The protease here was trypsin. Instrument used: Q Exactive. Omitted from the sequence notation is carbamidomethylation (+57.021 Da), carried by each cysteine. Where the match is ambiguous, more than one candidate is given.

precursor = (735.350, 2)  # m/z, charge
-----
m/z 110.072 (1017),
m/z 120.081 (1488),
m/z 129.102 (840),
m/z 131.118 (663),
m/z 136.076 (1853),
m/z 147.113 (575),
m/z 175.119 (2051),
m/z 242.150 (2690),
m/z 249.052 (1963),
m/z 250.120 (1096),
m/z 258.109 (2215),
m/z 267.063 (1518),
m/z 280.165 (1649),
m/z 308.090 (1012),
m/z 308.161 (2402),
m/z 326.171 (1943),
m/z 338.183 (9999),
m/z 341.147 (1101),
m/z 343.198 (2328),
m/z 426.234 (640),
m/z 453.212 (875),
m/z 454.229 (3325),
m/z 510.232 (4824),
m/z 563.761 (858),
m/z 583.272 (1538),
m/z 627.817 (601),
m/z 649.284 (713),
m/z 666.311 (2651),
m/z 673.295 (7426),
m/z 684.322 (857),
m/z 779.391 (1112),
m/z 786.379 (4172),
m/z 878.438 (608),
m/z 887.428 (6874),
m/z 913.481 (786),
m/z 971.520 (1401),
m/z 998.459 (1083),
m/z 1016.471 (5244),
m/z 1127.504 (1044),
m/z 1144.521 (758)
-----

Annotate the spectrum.
y1+ +R (175.119), y2+ +Y (338.183), y3+ +D (453.212), y4+ +G (510.232), y5+ +Y (673.295), y6+ +L (786.379), y7+ +T (887.428), y8+ +E (1016.471), y9+ +Q (1144.521), b3+ +[Gln->pyro-Glu]-QTL (326.171), b4+ +Q (454.229), b5+ +E (583.272), b6+ +T (684.322), y8-H2O+ (998.459), y9-NH3+ (1127.504), y9-H2O++ (563.761), b3-H2O+ (308.161), b6-H2O+ (666.311), b7-H2O+ (779.391), a4+ (426.234), int. LQ (242.150), int. QE (258.109), int. TLQ (343.198), imm Y (136.076)

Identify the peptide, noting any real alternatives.
[Gln->pyro-Glu]-QTLQETLYGDYR
Probability: 99%

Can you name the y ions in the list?
y1, y2, y3, y4, y5, y6, y7, y8 and y9.

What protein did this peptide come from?
Putative cytotoxin-like protein (A0A4D5RLQ6, Ixodes scapularis), residues 194 to 205 (other genes whose proteins hold it: 2).